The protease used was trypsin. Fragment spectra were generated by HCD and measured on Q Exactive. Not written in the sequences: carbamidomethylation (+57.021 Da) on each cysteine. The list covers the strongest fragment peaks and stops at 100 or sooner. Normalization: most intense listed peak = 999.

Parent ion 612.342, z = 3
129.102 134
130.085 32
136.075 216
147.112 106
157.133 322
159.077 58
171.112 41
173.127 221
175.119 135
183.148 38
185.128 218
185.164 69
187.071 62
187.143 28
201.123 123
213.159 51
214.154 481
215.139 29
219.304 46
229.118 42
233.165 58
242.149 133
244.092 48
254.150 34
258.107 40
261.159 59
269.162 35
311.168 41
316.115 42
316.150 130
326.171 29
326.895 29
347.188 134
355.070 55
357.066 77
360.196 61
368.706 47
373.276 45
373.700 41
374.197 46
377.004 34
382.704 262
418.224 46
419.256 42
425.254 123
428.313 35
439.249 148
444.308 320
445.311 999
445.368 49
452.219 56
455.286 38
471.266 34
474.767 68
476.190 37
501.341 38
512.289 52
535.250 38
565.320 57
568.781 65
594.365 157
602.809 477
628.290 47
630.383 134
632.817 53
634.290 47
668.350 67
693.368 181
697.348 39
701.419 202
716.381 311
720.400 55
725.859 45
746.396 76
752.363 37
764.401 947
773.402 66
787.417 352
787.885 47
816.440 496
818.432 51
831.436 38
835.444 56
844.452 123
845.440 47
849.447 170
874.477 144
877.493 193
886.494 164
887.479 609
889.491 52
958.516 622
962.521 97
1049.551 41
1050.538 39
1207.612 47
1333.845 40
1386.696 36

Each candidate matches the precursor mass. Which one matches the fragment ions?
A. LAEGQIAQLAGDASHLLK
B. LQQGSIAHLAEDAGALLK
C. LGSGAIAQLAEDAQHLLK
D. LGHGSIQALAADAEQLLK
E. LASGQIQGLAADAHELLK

It is D, LGHGSIQALAADAEQLLK.

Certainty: high
Annotation:
| m/z | ion |
|---|---|
| 129.102 | y1-H2O+ |
| 130.085 | y1-NH3+ |
| 147.112 | y1+ |
| 171.112 | b2+ |
| 187.143 | y3++ |
| 258.107 | internal-AAD |
| 316.115 | internal-DAE |
| 347.188 | b7++ |
| 373.276 | y3+ |
| 373.700 | b8-H2O++ |
| 374.197 | b8-NH3++ |
| 382.704 | b8++ |
| 439.249 | b9++ |
| 452.219 | b5+ |
| 474.767 | b10++ |
| 501.341 | y4+ |
| 565.320 | b6+ |
| 630.383 | y5+ |
| 693.368 | b7+ |
| 701.419 | y6+ |
| 746.396 | b8-H2O+ |
| 764.401 | b8+ |
| 816.440 | y7+ |
| 877.493 | b9+ |
| 887.479 | y8+ |
| 958.516 | y9+ |